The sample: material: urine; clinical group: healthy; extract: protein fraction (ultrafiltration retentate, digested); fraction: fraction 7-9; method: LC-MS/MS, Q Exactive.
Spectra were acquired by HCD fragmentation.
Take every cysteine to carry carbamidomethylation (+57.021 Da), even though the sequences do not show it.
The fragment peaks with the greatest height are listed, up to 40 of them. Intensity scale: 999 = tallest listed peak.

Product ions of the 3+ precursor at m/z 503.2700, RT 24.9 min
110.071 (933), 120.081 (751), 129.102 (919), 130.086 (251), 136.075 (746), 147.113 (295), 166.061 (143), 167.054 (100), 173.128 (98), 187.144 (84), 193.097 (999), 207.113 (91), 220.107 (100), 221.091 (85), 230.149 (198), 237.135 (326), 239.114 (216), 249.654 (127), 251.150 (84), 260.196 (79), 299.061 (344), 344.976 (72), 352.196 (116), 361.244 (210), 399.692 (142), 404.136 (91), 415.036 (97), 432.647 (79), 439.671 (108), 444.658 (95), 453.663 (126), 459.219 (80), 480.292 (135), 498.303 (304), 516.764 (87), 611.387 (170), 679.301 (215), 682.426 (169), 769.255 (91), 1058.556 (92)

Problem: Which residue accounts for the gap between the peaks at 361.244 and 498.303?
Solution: Peak-to-peak difference 137.059; matches histidine (H), residue mass 137.059.

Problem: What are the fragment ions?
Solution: 147.113 y(1)+, 260.196 y(2)+, 361.244 y(3)+, 498.303 y(4)+, 249.654 y(4)++, 611.387 y(5)+, 682.426 y(6)+, 1058.556 y(9)+, 221.091 b(2)+, 679.301 b(6)+, 129.102 y(1)-H2O+, 130.086 y(1)-NH3+, 480.292 y(4)-H2O+, 193.097 a(2)+, 230.149 internal TK, 239.114 internal HT, 251.150 internal IH, 352.196 internal IHT, 459.219 internal TKND, 110.071 immonium H, 120.081 immonium F, 136.075 immonium Y

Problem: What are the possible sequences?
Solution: GYTKNDFAIHTLK, high, 99%

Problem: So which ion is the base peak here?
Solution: m/z 193.097 is due to a(2)+, that is, the first 2 residues (GY), charge 1+, minus CO.

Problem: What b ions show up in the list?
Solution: b2 and b6.

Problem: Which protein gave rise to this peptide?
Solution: T-cell immunomodulatory protein (ITFG1, Q8TB96), residues 418 to 430.